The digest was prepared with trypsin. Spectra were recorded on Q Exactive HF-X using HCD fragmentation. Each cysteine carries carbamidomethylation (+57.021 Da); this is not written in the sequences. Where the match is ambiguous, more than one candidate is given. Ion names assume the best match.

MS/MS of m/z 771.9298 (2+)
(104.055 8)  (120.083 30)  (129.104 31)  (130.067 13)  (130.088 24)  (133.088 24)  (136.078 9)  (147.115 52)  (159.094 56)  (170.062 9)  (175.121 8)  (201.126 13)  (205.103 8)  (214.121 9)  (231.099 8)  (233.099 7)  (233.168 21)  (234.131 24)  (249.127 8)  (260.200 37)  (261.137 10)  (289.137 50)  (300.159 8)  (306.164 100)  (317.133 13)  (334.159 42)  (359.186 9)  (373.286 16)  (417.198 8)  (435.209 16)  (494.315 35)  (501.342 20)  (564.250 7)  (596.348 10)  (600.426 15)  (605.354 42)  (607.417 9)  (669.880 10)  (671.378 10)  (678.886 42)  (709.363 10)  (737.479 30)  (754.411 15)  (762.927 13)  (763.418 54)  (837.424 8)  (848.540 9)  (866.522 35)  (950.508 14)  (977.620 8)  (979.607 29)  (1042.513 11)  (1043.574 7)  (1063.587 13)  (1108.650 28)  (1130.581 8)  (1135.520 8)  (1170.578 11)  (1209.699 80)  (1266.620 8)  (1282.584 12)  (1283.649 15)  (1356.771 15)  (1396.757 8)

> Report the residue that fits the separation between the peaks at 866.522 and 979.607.
They sit 113.085 apart, and that matches leucine or isoleucine (L/I) (residue mass 113.084).

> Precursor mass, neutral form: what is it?
Neutral mass: 1541.845 Da; formula: (m/z − 1.00728) × 2.

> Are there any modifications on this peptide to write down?
No, none to report.

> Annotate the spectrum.
147.115: y1 +K
260.200: y2 +L
373.286: y3 +L
501.342: y4 +Q
737.479: y6 +HV
866.522: y7 +E
979.607: y8 +L
1108.650: y9 +E
1209.699: y10 +T
605.354: y10++
1356.771: y11 +F
678.886: y11++
334.159: b2 +WF
435.209: b3 +T
564.250: b4 +E
1042.513: b8
1170.578: b9 +Q
1283.649: b10 +L
1396.757: b11 +L
129.104: y1-H2O
130.088: y1-NH3
596.348: y10-H2O++
669.880: y11-H2O++
417.198: b3-H2O
306.164: a2
762.927: precursor-H2O++
763.418: precursor-NH3++
231.099: internal TE
249.127: internal FT
120.083: F immonium
159.094: W immonium

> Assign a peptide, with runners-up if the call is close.
WFTELEHVQLLK
Posterior probability: 0.99
Also possible: none found

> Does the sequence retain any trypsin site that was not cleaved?
Count: 0.

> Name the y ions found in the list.
y1, y2, y3, y4, y6, y7, y8, y9, y10 and y11.

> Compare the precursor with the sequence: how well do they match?
theoretical_mz=771.9194; error=+13.5 ppm.

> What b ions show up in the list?
b2, b3, b4, b8, b9, b10 and b11.